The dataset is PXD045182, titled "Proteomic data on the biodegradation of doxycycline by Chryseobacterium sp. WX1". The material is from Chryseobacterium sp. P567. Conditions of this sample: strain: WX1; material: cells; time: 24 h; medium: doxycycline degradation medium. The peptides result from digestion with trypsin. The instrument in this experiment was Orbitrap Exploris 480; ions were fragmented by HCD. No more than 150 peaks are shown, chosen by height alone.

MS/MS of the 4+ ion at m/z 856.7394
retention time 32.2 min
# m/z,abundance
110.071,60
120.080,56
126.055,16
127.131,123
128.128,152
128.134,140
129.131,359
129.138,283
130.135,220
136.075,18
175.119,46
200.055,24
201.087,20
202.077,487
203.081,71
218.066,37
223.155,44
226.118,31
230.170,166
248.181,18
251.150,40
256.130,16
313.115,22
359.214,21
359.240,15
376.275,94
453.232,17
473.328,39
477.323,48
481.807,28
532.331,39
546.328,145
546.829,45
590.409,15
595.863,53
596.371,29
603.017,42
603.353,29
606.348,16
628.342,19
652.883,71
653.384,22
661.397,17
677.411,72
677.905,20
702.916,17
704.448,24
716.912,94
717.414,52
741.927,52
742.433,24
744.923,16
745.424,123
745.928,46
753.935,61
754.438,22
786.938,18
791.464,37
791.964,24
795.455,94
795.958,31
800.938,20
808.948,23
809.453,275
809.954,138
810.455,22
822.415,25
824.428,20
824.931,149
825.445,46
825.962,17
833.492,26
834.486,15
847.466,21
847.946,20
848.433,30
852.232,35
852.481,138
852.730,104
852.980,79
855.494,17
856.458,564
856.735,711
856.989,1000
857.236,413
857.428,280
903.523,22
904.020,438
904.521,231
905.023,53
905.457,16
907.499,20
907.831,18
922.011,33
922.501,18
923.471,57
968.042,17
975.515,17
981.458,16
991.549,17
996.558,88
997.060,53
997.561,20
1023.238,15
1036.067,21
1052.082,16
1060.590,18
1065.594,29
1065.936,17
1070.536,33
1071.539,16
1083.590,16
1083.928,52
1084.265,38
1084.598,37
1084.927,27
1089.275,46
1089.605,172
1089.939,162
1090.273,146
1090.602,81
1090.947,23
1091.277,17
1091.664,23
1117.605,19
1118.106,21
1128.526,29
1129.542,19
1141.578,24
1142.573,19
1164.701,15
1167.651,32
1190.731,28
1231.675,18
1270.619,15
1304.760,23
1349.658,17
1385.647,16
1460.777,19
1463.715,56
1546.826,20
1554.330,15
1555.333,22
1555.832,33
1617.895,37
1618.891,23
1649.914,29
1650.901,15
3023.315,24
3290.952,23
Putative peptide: [+229.1629]-EFK[+229.1629]VEVNQGQPQVEYK[+229.1629]ENLTK[+229.1629] (confidence 99%)
Modified residues: a TMT 6/10/11-plex tag on the N-terminus, a TMT 6/10/11-plex tag on K3, a TMT 6/10/11-plex tag on K16 and a TMT 6/10/11-plex tag on K21
Elemental formula: C143[13C]16H255N33[15N]4O45
Cleavages seen: 17 of 20
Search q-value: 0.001
Neutral mass: 3422.928 Da
Residues whose order the peaks leave open: F2-V4, P11-Q12
Peak labels: 120.08 imm. F, 127.13 tag reporter, 128.13 tag reporter, 128.13 tag reporter, 129.13 tag reporter, 129.14 tag reporter, 130.14 tag reporter, 136.08 imm. Y, 226.12 int QP, 230.17 cleaved tag, 359.21 b1+, 376.28 y1+, 477.32 y2+, 481.81 b4++, 546.33 b5++, 546.83 b5++ iso1, 590.41 y3+, 595.86 b6++, 603.02 y11+++, 603.35 y11+++ iso1, 652.88 b7++, 653.38 b7++ iso1, 677.41 y7++, 704.45 y4+, 716.91 b8++, 717.41 b8++ iso1, 741.93 y8++, 742.43 y8++ iso1, 745.42 b9++, 745.93 b9++ iso1, 791.46 y9++, 791.96 y9++ iso1, 800.94 b10-NH3++, 809.45 b10++, 809.95 b10++ iso1, 810.46 b10++ iso2, 833.49 y5+, 852.23 prec-H2O++++, 852.48 prec-NH3++++, 852.73 prec-NH3++++ iso1, 852.98 prec-NH3++++ iso2, 856.74 prec++++, 856.99 prec++++ iso1, 857.24 prec++++ iso2, 904.02 y11++, 904.52 y11++ iso1, 905.02 y11++ iso2, 907.50 b17+++, 907.83 b17+++ iso1, 922.01 b12++, 968.04 y12++, 996.56 y13++, 997.06 y13++ iso1, 997.56 y13++ iso2, 1036.07 b14++, 1052.08 y14-NH3++, 1060.59 y14++, 1117.61 b15++, 1118.11 b15++ iso1, 1190.73 b6+, 1231.68 y17++, 1304.76 b7+, 1617.90 b10+, 1618.89 b10+ iso1